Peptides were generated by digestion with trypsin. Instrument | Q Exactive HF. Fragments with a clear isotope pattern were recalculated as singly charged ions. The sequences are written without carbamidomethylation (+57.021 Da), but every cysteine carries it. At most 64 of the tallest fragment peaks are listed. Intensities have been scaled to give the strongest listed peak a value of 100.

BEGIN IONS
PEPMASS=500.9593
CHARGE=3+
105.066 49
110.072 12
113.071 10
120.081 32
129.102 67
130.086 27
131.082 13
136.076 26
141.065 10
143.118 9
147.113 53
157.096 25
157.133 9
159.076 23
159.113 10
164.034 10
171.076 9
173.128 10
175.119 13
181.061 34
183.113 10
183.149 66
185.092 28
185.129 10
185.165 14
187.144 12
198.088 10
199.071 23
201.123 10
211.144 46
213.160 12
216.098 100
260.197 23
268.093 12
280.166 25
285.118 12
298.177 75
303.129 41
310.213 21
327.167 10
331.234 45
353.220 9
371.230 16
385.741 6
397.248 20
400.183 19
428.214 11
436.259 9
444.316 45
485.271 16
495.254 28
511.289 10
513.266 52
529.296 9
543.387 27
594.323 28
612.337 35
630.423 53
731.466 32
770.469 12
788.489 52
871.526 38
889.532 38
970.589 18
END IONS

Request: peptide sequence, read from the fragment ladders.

With m/z 500.9593 and charge 3+, the precursor has a neutral mass of 1499.856 Da.

y series, C-terminal end first, starting from the mass of water plus a proton (19.018):
y1 147.113: +128.095 = K
y2 260.197: +113.084 = L/I
y3 331.234: +71.037 = A
y4 444.316: +113.082 = L/I
y5 543.387: +99.071 = V
y6 630.423: +87.036 = S
y7 731.466: +101.043 = T
y8 788.489: +57.023 = G
y9 889.532: +101.043 = T
Delta mass, final y ion to intact peptide (MH+): 611.33 = unidentified residues

The b series goes from the N-terminus, and its starting value is a proton (1.007):
b2 216.098: +215.091 = maybe N + T, or Q + S; order not shown
b3 303.129: +87.031 = S
b4 400.183: +97.054 = P
b5 513.266: +113.083 = L/I
b6 612.337: +99.071 = V

The steps fix {215.091}SPLVTGTSVLALK, where a mass stands for residues that they leave open. Any L could be I.

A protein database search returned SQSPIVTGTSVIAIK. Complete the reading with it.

Gap 215.091 -> SQ (215.091)
Whole peptide: calculated 1499.856 Da, measured 1499.856.

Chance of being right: 0.99
Peak labels: y1-H2O at 129.102, y1-NH3 at 130.086, int TG-CO at 131.082, int TG-H2O at 141.065, y1 at 147.113, int SP-CO at 157.096, int IA-CO at 157.133, int TG at 159.076, int VT-CO at 173.128, int VT-H2O at 183.113, int PI-CO at 183.149, int SP at 185.092, int IA at 185.129, int IV-CO at 185.165, b2-H2O at 198.088, b2-NH3 at 199.071, int VT at 201.123, int PI at 211.144, int IV at 213.160, b2 at 216.098, y2 at 260.197, int SPI-H2O at 280.166, b3-H2O at 285.118, int SPI at 298.177, b3 at 303.129, int PIV at 310.213, y3 at 331.234, int IVTG at 371.230, y8-H2O++ at 385.741, int SPIV at 397.248, b4 at 400.183, y4 at 444.316, a5 at 485.271, b5-H2O at 495.254, b5 at 513.266, y5 at 543.387, b6-H2O at 594.323, b6 at 612.337, y6 at 630.423, y7 at 731.466, y8 at 788.489, y9-H2O at 871.526, y9 at 889.532, y10-H2O at 970.589